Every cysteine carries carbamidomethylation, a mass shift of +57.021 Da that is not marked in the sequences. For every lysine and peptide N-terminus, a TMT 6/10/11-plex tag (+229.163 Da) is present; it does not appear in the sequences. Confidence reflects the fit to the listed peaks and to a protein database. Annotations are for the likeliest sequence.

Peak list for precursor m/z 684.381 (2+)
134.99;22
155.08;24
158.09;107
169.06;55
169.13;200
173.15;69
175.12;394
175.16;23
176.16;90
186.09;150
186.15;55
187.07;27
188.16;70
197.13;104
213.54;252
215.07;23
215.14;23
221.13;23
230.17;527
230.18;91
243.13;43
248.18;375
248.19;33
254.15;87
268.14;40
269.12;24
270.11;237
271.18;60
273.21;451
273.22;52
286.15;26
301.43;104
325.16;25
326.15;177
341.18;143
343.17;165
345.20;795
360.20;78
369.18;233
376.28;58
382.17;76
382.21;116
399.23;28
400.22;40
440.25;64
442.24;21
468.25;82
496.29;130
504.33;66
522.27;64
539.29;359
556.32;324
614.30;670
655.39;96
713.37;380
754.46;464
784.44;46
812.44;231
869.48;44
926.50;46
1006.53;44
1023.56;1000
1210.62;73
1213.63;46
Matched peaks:
  175.12 y1 +R
  360.20 y3 +GQ
  556.32 y5 +PV
  655.39 y6 +V
  754.46 y7 +V
  869.48 y8 +D
  926.50 y9 +G
  1023.56 y10 +P
  345.20 b1 +D
  614.30 b4 +PGD
  713.37 b5 +V
  812.44 b6 +V
  158.09 y1-NH3
  286.15 y2-NH3
  343.17 y3-NH3
  442.24 y4-NH3
  539.29 y5-NH3
  1006.53 y10-NH3
  784.44 a6
  155.08 int(PG)
  169.13 int(VP-CO)
  186.09 int(GQ)
  197.13 int(VP)
  254.15 int(PVG)
  270.11 int(PGD)
  369.18 int(PGDV)
  382.21 int(PVGQ)
  468.25 int(PGDVV)
  230.17 whole tag
Proposed peptide: DPGDVVPVGQR
Confidence in the match: very strong
Formula: C56[13C]4H99N16[15N]O19
Calculated mass: 1366.7408 Da
Explained intensity: 70%
Bond coverage: 8 of 10
Protein match: Integral membrane protein 2B (Itm2b, O89051)
Protein's organism: Mus musculus
Order taken from the database: P7-V8, G9-Q10

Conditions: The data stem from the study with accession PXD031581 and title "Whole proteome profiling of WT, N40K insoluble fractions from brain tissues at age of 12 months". This sample is of Mus musculus origin. Conditions of this sample: run type: fraction series; material: hippocampus; time: 12 months of age; extract: RIPA-insoluble fraction (8 M urea, 2% SDS); tmt mix: wild type and N40K transgenic; fraction: 28. Peptides were generated by digestion with trypsin. Instrument: Q Exactive HF, HCD.